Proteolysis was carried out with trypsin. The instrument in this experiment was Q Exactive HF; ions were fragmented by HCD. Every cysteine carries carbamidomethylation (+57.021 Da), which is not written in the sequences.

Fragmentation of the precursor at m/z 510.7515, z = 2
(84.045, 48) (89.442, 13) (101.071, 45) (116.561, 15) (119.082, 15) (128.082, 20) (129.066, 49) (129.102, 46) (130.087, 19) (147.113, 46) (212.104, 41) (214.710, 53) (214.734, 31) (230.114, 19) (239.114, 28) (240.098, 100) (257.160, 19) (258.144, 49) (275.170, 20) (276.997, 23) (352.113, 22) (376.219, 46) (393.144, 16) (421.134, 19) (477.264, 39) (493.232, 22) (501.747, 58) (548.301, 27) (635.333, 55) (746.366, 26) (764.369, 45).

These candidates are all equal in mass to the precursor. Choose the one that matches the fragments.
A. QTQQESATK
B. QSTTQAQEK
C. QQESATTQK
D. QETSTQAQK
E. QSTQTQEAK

C, which is QQESATTQK.

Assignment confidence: almost certain, 99%
Peak labels: 84.045 = immonium E-H2O, 101.071 = a1, 129.102 = y1-H2O, 130.087 = y1-NH3, 147.113 = y1, 212.104 = int. TQ-H2O, 230.114 = int. TQ, 239.114 = b2-H2O, 240.098 = b2-NH3, 257.160 = y2-H2O, 258.144 = y2-NH3, 275.170 = y2, 376.219 = y3, 477.264 = y4, 501.747 = p-H2O++, 548.301 = y5, 635.333 = y6, 746.366 = y7-H2O, 764.369 = y7